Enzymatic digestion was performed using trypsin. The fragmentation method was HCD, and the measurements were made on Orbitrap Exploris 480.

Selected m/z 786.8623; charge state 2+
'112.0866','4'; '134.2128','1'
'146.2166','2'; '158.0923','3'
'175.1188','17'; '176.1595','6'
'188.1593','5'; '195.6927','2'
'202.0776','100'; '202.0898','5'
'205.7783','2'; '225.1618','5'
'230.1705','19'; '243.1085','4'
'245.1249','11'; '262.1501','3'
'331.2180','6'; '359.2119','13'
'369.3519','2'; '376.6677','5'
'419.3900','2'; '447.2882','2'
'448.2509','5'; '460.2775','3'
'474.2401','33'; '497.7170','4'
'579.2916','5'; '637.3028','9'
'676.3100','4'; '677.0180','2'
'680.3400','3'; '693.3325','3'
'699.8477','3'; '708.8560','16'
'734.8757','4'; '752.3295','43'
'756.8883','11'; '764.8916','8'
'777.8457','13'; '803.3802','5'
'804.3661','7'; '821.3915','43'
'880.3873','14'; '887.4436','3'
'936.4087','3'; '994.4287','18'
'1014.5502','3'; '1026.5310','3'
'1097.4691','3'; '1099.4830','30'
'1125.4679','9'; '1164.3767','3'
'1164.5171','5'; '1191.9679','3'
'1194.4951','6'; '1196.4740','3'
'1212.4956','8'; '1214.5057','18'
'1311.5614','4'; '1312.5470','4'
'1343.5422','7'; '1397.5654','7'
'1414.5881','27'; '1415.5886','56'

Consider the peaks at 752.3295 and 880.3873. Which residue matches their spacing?
A residue mass of 128.0586, that of glutamine (Q), matches the observed gap of 128.0578.

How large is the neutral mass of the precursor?
1571.710 Da = 2 × (m/z − 1.00728).

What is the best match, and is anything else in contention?
[TMT6plex]-EDYDQNMSVSR
ID confidence: confident

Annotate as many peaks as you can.
821.39 (y7); 752.33 (b4); 474.24 (b2); 1099.48 (y9); 230.17 (intact tag); 994.43 (b6); 1214.51 (y10); 175.12 (y1); 880.39 (b5); 359.21 (b1); 245.12 (y2-NH3); 637.30 (b3); 1125.47 (b7); 1212.50 (b8); 804.37 (y7-NH3); 331.22 (a1); 1194.50 (b8-H2O); 803.38 (y7-H2O); 579.29 (y5); 448.25 (y4); 112.09 (immonium R-NH3); 1311.56 (b9); 243.11 (int(QN)); 676.31 (y6-NH3); 693.33 (y6); 262.15 (y2); 936.41 (y8); 158.09 (y1-NH3); 1097.47 (a7)

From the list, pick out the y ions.
y1, y2, y4, y5, y6, y7, y8, y9 and y10.